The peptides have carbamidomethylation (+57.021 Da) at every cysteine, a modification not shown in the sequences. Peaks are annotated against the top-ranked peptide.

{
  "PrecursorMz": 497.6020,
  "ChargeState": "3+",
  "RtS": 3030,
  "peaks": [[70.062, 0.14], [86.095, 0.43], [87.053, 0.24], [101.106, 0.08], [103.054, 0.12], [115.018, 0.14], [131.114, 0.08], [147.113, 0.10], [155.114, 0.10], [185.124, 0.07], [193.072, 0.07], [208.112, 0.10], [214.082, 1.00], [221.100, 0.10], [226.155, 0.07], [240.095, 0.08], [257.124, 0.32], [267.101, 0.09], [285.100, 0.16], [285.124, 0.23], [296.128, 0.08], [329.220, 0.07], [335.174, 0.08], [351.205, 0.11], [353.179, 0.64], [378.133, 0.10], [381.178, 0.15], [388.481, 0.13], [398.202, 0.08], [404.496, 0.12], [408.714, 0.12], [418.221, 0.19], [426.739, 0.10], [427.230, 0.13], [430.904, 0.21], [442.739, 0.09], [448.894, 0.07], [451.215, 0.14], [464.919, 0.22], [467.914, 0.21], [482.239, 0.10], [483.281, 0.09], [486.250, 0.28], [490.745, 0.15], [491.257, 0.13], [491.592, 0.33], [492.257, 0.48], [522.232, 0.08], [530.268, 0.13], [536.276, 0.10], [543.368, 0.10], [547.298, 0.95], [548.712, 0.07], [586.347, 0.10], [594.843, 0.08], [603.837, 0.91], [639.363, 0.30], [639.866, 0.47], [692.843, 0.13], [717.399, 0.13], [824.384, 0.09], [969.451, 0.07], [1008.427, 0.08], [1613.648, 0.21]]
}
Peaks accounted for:
147.113  y1
586.347  y4
547.298  y8 2+
603.837  y9 2+
639.363  y10 2+
214.082  b2
285.124  b3
398.202  b4
226.155  y2-H2O
418.221  y6-NH3 2+
482.239  y7-NH3 2+
594.843  y9-H2O 2+
381.178  b4-NH3
257.124  a3
491.592  p-H2O 3+
70.062  imm P
86.095  imm L/I
101.106  imm K
Rank 1: [+27.9949]-ANALIQHEWRPK
Match probability: 0.35
Close rivals: nothing close
Precursor neutral mass: 1489.784 Da

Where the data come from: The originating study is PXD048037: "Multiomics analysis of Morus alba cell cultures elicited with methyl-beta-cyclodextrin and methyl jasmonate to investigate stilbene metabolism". Origin (species): Morus alba. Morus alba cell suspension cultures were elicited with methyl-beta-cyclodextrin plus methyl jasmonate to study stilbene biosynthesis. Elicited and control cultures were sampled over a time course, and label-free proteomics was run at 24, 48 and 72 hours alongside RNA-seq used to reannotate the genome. Conditions of this sample: material: suspension culture cells; extract: total protein, phenol extraction, tryptic digest; time: 24 h. Digestion: trypsin. Tandem mass spectra were obtained on 6550 iFunnel Q-TOF LC/MS by means of CID fragmentation.